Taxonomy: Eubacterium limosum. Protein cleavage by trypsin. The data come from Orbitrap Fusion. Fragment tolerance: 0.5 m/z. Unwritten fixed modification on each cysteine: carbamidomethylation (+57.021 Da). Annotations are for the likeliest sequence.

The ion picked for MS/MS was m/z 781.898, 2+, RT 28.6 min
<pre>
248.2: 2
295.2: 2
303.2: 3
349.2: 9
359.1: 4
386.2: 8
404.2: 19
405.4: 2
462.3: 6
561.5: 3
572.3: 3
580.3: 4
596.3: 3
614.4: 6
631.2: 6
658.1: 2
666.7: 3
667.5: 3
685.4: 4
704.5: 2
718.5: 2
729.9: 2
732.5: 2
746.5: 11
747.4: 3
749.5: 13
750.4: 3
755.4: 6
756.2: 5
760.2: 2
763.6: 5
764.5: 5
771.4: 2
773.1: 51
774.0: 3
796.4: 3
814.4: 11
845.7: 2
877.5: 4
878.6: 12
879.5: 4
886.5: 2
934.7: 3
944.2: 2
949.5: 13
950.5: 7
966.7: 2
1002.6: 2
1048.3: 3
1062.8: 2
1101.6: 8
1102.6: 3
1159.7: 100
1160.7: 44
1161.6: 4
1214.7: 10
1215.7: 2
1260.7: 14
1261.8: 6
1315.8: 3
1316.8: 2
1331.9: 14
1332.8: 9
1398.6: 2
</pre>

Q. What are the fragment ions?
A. y2 at 248.2, b3 at 303.2, y3 at 349.2, b4-H2O at 386.2, b4 at 404.2, y4 at 462.3, y5 at 561.5, b6-H2O at 596.3, b6 at 614.4, b7-H2O at 667.5, b7 at 685.4, y7-NH3 at 732.5, y14²⁺ at 746.5, y7 at 749.5, y7 iso1 at 750.4, precursor-H2O²⁺ at 773.1, b8-H2O at 796.4, b8 at 814.4, y8 at 878.6, y8 iso1 at 879.5, y9 at 949.5, y9 iso1 at 950.5, b10 at 1002.6, b11 at 1101.6, b11 iso1 at 1102.6, y11 at 1159.7, y11 iso1 at 1160.7, b12 at 1214.7, b12 iso1 at 1215.7, y12 at 1260.7, y12 iso1 at 1261.8, b13 at 1315.8, b13 iso1 at 1316.8, y13 at 1331.9, y13 iso1 at 1332.8

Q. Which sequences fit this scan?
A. ACATPIAEGMVITTK, probability 0.99